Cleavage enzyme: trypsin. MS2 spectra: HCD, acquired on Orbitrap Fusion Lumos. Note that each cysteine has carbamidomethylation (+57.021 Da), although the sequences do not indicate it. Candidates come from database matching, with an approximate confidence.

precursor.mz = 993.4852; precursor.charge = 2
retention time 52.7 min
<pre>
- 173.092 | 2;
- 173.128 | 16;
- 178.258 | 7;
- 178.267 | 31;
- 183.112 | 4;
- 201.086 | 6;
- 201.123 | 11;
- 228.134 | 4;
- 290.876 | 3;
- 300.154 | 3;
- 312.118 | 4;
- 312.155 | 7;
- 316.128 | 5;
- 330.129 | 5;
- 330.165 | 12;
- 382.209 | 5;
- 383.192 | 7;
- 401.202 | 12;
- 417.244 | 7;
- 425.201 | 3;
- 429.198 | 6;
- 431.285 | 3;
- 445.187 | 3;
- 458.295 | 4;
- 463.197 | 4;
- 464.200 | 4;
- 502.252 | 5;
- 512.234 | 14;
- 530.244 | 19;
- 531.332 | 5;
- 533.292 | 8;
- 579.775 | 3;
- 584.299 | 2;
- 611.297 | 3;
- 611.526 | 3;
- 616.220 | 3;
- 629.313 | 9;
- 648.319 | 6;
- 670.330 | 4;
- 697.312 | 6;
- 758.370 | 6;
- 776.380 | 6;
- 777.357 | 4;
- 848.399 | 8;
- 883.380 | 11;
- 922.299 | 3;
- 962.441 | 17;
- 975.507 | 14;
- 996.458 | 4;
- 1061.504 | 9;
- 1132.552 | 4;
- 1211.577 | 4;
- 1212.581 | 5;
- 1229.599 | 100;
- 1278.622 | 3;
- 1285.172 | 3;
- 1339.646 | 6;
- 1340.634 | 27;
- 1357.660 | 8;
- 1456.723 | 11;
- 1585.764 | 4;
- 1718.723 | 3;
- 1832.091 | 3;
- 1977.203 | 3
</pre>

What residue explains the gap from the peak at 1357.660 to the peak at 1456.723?
The distance between the peaks is 99.063, which fits the residue mass of valine (V), 99.068.

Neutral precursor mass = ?
1984.956 Da, calculated as (m/z − 1.00728) × 2.

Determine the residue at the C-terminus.
K (lysine).

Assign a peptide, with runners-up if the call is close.
SLEAEVQPAVNAEDADLSK
Match probability: 99%

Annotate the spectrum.
* 533.292 = y5
* 648.319 = y6
* 777.357 = y7
* 848.399 = y8
* 962.441 = y9
* 1061.504 = y10
* 1132.552 = y11
* 1229.599 = y12
* 1357.660 = y13
* 1456.723 = y14
* 1585.764 = y15
* 201.123 = b2
* 330.165 = b3
* 401.202 = b4
* 530.244 = b5
* 629.313 = b6
* 1212.581 = y12-NH3
* 1339.646 = y13-H2O
* 1340.634 = y13-NH3
* 670.330 = y13-H2O++
* 183.112 = b2-H2O
* 312.155 = b3-H2O
* 383.192 = b4-H2O
* 512.234 = b5-H2O
* 611.297 = b6-H2O
* 173.128 = a2
* 502.252 = a5
* 173.092 = EA-CO internal
* 201.086 = EA internal
* 228.134 = VQ internal
* 300.154 = AEV internal
* 312.118 = EAE-H2O internal
* 330.129 = EAE internal
* 382.209 = PAVN internal
* 429.198 = EAEV internal

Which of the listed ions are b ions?
b2, b3, b4, b5 and b6.

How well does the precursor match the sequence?
-1.6 ppm, based on a calculated m/z of 993.4867.

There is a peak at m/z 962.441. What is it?
mz=962.441; ion=y9; description=the last 9 residues (NAEDADLSK), charge 1+